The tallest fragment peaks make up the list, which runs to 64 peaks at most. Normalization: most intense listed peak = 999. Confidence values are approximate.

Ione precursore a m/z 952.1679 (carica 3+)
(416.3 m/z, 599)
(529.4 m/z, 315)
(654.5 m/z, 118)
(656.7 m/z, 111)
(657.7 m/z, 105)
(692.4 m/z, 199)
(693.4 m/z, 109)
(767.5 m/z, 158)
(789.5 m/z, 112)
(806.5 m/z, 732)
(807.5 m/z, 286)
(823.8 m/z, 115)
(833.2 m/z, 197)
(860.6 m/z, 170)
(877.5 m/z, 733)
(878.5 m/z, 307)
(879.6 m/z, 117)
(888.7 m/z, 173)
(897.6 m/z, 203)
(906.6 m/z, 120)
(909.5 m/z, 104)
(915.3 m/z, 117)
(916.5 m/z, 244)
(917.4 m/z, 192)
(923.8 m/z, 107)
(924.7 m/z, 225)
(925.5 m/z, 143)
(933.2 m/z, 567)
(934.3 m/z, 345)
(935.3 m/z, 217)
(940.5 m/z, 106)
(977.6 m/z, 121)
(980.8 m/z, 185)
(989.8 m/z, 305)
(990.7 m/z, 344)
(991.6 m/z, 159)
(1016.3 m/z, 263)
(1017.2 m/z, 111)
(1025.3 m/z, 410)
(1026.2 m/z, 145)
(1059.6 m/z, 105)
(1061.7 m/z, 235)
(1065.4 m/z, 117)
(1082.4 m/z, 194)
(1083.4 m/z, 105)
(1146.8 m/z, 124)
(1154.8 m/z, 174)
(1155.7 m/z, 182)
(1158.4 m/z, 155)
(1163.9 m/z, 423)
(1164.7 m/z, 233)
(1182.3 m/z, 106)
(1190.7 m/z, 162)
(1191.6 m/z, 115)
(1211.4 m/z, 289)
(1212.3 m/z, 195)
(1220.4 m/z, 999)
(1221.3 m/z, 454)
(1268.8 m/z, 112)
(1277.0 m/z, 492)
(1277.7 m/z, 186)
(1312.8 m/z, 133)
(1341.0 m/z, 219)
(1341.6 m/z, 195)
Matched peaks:
m/z 1220.4: b23++
m/z 877.5: y7
m/z 806.5: y6
m/z 416.3: y3
m/z 933.2: b18++
m/z 1277.0: b24++
m/z 1163.9: b22++
m/z 1025.3: b20++
m/z 990.7: y8
m/z 529.4: y4
m/z 878.5: y7 isotope
m/z 989.8: b19++
m/z 807.5: y6 isotope
m/z 1016.3: b20-H2O++
m/z 1061.7: y9
m/z 1341.0: b25++
m/z 897.6: b17++
m/z 692.4: y5
m/z 833.2: b16++
m/z 1082.4: b21++
m/z 888.7: b17-H2O++
m/z 1190.7: y10
m/z 991.6: y8 isotope
m/z 767.5: b15-H2O++
m/z 977.6: b9
m/z 1191.6: y10 isotope
m/z 789.5: y6-NH3
m/z 693.4: y5 isotope
Peptide: QSLHQLAAQSLDTSALEALANYIIQR (prob. 90%)
Formula: C124H204N36O41; Calculated mass: 2853.4985 Da; Precursor mass error: -5.8 ppm; Explained intensity: 60%; Bond coverage: 11 of 25; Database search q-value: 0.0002; Measured neutral mass: 2853.482 Da; Order not fixed by the main ion series: Q1-Q9, S10-L16

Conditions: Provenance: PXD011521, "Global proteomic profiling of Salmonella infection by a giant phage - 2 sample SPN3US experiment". Cells pelleted and boiled in SDS buffer; SDS-PAGE with six gel slices per lane; TCEP reduction, iodoacetamide alkylation, trypsin digestion; label-free HPLC-ESI-MS/MS on an LTQ Orbitrap Velos Pro. Peptides were produced with trypsin as the protease. Instrument | LTQ Orbitrap Velos. Fragment masses are of low resolution, good to about 0.5 m/z.